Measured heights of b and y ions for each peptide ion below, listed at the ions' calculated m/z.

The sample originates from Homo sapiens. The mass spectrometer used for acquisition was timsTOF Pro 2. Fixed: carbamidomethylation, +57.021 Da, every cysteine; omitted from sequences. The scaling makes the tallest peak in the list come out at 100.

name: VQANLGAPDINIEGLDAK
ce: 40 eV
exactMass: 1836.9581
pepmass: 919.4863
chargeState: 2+
Mz: [228.134,299.171,333.177,413.214,503.282,526.298,583.320,632.325,654.357,745.409,751.410,859.452,972.536,979.521,1093.564,1184.616,1206.648,1255.653,1312.674,1425.758,1610.838]
y: [48,26,10,53,18,80,39,65,68,9,11,18,23,9,19,100,10,25,70,43,9]
ion: ["b2","b3","y3","b4","y5","b5","b6","y6","b7","y7","b8","y8","y9","b10","b11","y11","b12","y12","y13","y14","y16"]

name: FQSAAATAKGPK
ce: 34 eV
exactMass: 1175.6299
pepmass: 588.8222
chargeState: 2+
Mz: [276.134,301.187,363.166,601.367,672.404,743.441,814.478,901.510]
y: [37,19,49,100,46,57,75,51]
ion: ["b2","y3","b3","y6","y7","y8","y9","y10"]

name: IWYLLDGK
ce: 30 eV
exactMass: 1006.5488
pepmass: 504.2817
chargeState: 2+
Mz: [204.134,300.171,319.161,432.245,463.234,545.329,576.318,708.393,894.472]
y: [73,12,66,100,38,86,26,73,40]
ion: ["y2","b2","y3","y4","b3","y5","b4","y6","y7"]

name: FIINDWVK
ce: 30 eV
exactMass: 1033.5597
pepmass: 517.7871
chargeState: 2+
Mz: [246.181,261.160,432.261,488.287,547.287,661.330,774.414,887.499]
y: [14,31,35,14,73,62,100,7]
ion: ["y2","b2","y3","b4","y4","y5","y6","y7"]

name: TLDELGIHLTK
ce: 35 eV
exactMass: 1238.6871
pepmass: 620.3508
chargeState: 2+
Mz: [330.166,361.245,459.209,498.303,668.409,781.493,910.536,1025.563]
y: [66,23,11,100,86,24,12,31]
ion: ["b3","y3","b4","y4","y6","y7","y8","y9"]

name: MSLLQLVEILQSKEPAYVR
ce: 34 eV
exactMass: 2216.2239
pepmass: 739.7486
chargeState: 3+
Mz: [332.164,437.251,445.248,539.288,573.307,605.341,652.372,686.391,716.893,734.383,766.428,806.953,822.970,886.999,914.502,943.541,949.510,1043.599,1077.569,1190.653,1303.737]
y: [100,44,26,56,12,38,77,12,46,26,73,83,83,33,57,100,15,28,81,49,42]
ion: ["b3","y3","b4","y9 2+","b5","y5","y11 2+","b6","y12 2+","y6","y13 2+","b14 2+","y14 2+","y15 2+","b8","y16 2+","y8","y18 2+","y9","y10","y11"]